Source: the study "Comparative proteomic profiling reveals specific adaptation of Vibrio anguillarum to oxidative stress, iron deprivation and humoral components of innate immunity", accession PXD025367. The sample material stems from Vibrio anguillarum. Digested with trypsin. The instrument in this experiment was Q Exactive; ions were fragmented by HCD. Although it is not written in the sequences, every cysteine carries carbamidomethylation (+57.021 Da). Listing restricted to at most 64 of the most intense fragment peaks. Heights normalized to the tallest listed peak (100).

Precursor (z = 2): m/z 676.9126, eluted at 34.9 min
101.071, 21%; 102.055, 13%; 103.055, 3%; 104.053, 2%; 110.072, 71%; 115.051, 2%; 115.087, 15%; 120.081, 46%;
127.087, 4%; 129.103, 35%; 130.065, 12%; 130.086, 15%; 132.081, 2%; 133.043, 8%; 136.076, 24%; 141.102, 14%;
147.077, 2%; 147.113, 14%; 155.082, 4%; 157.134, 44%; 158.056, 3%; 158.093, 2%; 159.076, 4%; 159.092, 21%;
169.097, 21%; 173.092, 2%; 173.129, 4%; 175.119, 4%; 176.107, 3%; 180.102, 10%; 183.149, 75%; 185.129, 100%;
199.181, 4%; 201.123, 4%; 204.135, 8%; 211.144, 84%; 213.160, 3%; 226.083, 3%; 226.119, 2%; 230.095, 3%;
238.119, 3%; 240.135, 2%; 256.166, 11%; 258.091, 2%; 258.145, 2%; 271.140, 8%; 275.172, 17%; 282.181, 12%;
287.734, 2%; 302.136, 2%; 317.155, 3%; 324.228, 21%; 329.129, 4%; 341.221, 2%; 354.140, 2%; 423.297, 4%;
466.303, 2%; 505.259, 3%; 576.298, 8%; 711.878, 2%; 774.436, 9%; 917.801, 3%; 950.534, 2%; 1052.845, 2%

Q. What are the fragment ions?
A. y_1 147.113; y_2 204.135; y_3 275.172; y_5 505.259; y_6 576.298; y_8 774.436; b_2 185.129; b_3 256.166; b_5 466.303; y_1-H2O 129.103; y_1-NH3 130.086; y_3-NH3 258.145; a_2 157.134; internal-AAP 240.135; internal-APL 282.181; internal-ATE 302.136; internal-PLI 324.228; internal-PLIV 423.297; immonium E 102.055

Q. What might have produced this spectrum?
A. LAAPLIVVATEAGK (prob. 99%)

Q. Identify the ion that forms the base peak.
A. m/z 185.129 is identified as b_2, representing the first 2 residues (LA), charge 1+.

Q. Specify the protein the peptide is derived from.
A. Pyruvate kinase (pykF, A0A289G957), residues 369 to 382.

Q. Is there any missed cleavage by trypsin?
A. No.

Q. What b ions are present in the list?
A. b2, b3 and b5.